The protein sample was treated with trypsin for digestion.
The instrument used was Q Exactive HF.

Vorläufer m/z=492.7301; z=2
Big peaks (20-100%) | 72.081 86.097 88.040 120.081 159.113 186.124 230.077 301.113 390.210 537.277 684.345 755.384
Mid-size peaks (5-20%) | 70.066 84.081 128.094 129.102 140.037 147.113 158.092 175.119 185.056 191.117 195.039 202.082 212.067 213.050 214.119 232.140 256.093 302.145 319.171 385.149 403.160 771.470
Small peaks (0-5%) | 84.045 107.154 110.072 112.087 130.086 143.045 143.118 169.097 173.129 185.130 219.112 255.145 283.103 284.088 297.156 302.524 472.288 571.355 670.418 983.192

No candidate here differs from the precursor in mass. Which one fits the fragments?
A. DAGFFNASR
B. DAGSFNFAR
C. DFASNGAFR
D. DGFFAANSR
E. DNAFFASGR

The answer is E.

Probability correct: 99%
Annotation:
88.040,a1
112.087,R-NH3 immonium
120.081,F immonium
158.092,y1-NH3
175.119,y1
191.117,int AF-CO
202.082,a2
212.067,b2-H2O
213.050,b2-NH3
219.112,int AF
230.077,b2
232.140,y2
283.103,b3-H2O
284.088,b3-NH3
301.113,b3
302.145,y3-NH3
319.171,y3
390.210,y4
537.277,y5
684.345,y6
755.384,y7